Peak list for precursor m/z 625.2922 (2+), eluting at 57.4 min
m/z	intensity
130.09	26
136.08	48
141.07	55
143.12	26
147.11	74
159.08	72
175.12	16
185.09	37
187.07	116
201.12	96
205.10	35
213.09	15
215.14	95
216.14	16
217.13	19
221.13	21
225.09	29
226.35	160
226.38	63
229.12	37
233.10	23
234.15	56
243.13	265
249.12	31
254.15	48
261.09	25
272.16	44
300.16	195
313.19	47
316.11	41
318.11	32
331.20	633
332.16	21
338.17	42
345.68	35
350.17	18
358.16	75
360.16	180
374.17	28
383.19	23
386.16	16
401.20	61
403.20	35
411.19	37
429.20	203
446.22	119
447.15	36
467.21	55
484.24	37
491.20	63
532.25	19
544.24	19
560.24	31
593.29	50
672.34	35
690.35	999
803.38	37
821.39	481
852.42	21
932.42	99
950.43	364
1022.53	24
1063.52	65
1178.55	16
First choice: ADIEMPFDPSK
Estimated confidence: 0.99
Modified residues: none
Theoretical neutral mass: 1248.5696 Da
Mass error: +0.2 ppm
Matched intensity: 83%
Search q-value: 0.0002
Species: Homo sapiens
Observed mass: 1248.570 Da
Order not fixed by the main ion series: none
Fragment ions: {"690.35": "y6", "331.20": "y3", "821.39": "y7", "950.43": "y8", "243.13": "IE internal", "429.20": "b4", "300.16": "b3", "360.16": "PFD internal", "446.22": "y4", "187.07": "b2", "932.42": "y8-H2O", "201.12": "DI-CO internal", "215.14": "IE-CO internal", "358.16": "DIE internal", "147.11": "y1", "159.08": "a2", "1063.52": "y9", "491.20": "MPFD internal", "401.20": "a4", "234.15": "y2", "593.29": "y5", "313.19": "y3-H2O", "272.16": "a3", "185.09": "PS internal", "229.12": "DI internal", "803.38": "y7-H2O", "672.34": "y6-H2O", "345.68": "y6++", "560.24": "b5", "374.17": "IEM internal", "130.09": "y1-NH3", "261.09": "EM internal", "233.10": "EM-CO internal", "532.25": "a5", "544.24": "PFDPS internal", "216.14": "y2-H2O", "1178.55": "y10", "213.09": "DP internal"}

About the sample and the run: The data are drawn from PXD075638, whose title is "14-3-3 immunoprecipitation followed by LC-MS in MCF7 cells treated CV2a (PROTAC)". Sampled organism(s): Homo sapiens. Experimental condition: strain: MCF7; material: cells; extract: pan-14-3-3 immunoprecipitation. The protease used was trypsin. The fragmentation method was HCD, and the measurements were made on Orbitrap Exploris 480.